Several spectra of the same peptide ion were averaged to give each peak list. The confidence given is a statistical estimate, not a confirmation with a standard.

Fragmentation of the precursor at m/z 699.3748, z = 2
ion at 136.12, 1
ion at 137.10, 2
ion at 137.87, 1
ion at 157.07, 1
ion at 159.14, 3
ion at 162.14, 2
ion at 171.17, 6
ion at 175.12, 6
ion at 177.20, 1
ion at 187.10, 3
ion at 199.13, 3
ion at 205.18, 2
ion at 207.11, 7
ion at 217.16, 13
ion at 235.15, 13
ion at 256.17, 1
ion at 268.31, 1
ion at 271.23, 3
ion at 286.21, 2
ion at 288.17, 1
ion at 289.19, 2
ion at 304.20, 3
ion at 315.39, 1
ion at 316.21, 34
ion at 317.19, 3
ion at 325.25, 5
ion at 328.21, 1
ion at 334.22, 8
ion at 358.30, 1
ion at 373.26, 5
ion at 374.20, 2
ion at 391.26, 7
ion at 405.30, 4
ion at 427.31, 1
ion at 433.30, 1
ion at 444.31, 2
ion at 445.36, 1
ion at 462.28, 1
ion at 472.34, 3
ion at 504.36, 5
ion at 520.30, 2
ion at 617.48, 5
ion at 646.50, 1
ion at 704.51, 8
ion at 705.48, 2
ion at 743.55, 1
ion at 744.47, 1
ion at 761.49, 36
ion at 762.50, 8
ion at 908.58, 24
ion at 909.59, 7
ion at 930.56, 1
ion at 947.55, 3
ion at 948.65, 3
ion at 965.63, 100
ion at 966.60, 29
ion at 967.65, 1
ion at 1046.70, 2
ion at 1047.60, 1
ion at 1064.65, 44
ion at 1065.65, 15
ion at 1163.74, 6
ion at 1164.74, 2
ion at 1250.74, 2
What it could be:
1. FSVVGFGSLLSER (0.99)
Calculated mass: 1396.7351 Da | Matched intensity: 85% | Residues the ladder does not order: none
Identified fragments: y1 (175.12), y2 (304.20), y3 (391.26), y4 (504.36), y5 (617.48), y6 (704.51), y7 (761.49), y8 (908.58), y9 (965.63), y10 (1064.65), y11 (1163.74), y12 (1250.74), b2 (235.15), b3 (334.22), y3-H2O (373.26), y9-H2O (947.55), b2-H2O (217.16), b3-H2O (316.21), b5-H2O (472.34), a2 (207.11), a4 (405.30), y6 isotope (705.48), y7 isotope (762.50), y8 isotope (909.59), y9 isotope (966.60), y10 isotope (1065.65), y11 isotope (1164.74)

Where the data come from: Biological source: Zea mays. Ions fragmented via HCD. Expect fragment mass errors of up to 0.5 m/z.